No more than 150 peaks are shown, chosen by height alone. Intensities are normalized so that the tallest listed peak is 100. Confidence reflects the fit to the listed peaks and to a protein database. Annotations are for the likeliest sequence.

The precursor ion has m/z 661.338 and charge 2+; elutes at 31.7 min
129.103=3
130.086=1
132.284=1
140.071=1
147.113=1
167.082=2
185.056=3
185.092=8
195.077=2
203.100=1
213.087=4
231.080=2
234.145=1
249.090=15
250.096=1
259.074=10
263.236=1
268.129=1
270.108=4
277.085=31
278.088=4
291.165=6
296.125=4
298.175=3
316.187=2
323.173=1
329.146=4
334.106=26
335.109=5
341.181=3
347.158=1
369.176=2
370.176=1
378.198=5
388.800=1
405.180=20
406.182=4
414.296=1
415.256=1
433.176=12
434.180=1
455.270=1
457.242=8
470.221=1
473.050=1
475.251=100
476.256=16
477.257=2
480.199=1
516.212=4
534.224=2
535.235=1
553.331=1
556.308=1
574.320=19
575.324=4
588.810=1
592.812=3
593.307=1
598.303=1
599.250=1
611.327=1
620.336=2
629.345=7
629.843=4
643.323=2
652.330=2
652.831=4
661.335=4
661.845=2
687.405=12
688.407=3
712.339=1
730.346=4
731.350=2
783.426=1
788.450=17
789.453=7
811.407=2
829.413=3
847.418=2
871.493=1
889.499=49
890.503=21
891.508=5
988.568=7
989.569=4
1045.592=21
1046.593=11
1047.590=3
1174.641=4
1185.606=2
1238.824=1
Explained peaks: 147.113 y1, 234.145 y2, 291.165 y3, 378.198 y4, 475.251 y5, 574.320 y6, 687.405 y7, 788.450 y8, 889.499 y9, 988.568 y10, 1045.592 y11, 1174.641 y12, 277.085 b2, 334.106 b3, 433.176 b4, 534.224 b5, 847.418 b8, 129.103 y1-H2O, 130.086 y1-NH3, 457.242 y5-H2O, 556.308 y6-H2O, 871.493 y9-H2O, 213.087 b2-CH4SO, 259.074 b2-H2O, 270.108 b3-CH4SO, 369.176 b4-CH4SO, 470.221 b5-CH4SO, 516.212 b5-H2O, 730.346 b7-H2O, 783.426 b8-CH4SO, 829.413 b8-H2O, 249.090 a2, 405.180 a4, 652.330 parent-H2O(2+), 661.335 parent(2+), 167.082 PS-H2O internal, 185.092 PS internal, 298.175 TTL-H2O internal, 316.187 TTL internal, 329.146 PSGS internal, 341.181 VPSG internal, 415.256 VTTL internal, 250.096 a2 13C, 278.088 b2 13C, 335.109 b3 13C, 406.182 a4 13C, 434.180 b4 13C, 476.256 y5 13C, 477.257 y5 13C2, 575.324 y6 13C, 688.407 y7 13C, 731.350 b7-H2O 13C, 789.453 y8 13C, 890.503 y9 13C, 891.508 y9 13C2, 989.569 y10 13C, 1046.593 y11 13C, 1047.590 y11 13C2
Peptide matches:
1) M[Oxidation]EGVTTLVPSGSK (confidence 0.99)
PTMs: oxidation on M1; Chemical formula: C55H96N14O21S; Matched intensity: 90%; Protein: Uncharacterized protein C8orf34 (C8orf34, Q49A92); Location: 376-388

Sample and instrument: The sample was obtained from Homo sapiens. The digestion used trypsin. Peptide fragmentation: HCD.